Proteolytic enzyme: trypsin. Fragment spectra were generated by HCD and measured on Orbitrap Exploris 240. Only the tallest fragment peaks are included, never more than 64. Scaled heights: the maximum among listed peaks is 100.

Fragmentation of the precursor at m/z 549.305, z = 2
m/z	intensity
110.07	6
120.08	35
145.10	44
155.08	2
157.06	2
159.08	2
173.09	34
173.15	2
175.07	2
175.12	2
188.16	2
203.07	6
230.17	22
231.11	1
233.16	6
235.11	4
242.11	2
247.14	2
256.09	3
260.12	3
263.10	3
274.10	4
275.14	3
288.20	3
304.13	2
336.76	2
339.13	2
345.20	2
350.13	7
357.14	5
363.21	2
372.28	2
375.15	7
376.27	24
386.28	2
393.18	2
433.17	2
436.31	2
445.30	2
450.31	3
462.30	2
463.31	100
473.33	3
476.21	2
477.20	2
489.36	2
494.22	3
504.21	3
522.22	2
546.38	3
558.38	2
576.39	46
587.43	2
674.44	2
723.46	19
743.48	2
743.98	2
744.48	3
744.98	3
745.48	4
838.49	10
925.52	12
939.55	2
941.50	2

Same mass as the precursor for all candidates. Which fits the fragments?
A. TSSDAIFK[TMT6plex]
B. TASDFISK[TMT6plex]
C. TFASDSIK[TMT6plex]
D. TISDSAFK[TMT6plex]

Candidate B: TASDFISK[TMT6plex].

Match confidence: 0.99
Ions assigned: 463.31 y2 | 576.39 y3 | 145.10 a2 | 120.08 Imm-F | 173.09 b2 | 376.27 y1 | 230.17 cleaved tag | 723.46 y4 | 925.52 y6 | 838.49 y5 | 350.13 int(SDF) | 375.15 b4 | 203.07 int(SD) | 357.14 b4-18 | 274.10 int(ASD) | 235.11 int(DF-28) | 260.12 b3 | 256.09 int(ASD-18) | 263.10 int(DF) | 504.21 b5-18 | 494.22 a5 | 242.11 b3-18 | 522.22 b5 | 558.38 y3-18 | 445.30 y2-18 | 159.08 int(AS) | 175.07 int(SD-28) | 155.08 b2-18